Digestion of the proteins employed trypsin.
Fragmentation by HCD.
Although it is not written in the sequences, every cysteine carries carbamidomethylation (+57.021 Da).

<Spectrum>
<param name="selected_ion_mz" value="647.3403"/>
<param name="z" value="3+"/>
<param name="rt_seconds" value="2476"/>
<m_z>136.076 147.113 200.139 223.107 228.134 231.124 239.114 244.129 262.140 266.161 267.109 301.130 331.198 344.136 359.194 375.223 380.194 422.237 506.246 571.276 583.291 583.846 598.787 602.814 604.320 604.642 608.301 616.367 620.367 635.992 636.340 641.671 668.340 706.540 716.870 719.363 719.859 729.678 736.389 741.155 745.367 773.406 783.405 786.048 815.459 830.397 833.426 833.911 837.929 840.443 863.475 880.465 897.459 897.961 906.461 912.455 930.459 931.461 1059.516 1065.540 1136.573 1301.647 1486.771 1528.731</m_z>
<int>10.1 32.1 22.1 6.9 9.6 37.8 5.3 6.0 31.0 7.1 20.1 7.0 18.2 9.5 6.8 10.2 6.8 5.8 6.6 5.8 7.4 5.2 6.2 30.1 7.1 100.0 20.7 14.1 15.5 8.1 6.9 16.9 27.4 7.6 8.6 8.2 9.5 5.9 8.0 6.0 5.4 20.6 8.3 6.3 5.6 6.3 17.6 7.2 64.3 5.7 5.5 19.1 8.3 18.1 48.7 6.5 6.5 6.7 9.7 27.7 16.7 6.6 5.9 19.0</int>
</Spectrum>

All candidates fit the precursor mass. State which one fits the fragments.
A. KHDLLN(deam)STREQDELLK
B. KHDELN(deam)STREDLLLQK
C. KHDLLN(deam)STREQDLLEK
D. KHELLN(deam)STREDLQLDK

Option D.

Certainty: very strong, 99%
Peak assignments:
147.113	y(1)
244.129	y(2)-H2O
262.140	y(2)
266.161	b(2)
375.223	y(3)
380.194	int. HEL
602.814	y(10)++
604.642	y(15)+++
616.367	y(5)
641.671	prec-NH3+++
716.870	y(12)++
719.363	b(12)++
719.859	b(12)++ 13C
736.389	b(6)
773.406	y(13)++
783.405	b(13)++
837.929	y(14)++
897.459	b(15)++
897.961	y(15)-NH3++
906.461	y(15)++
1301.647	y(11)-H2O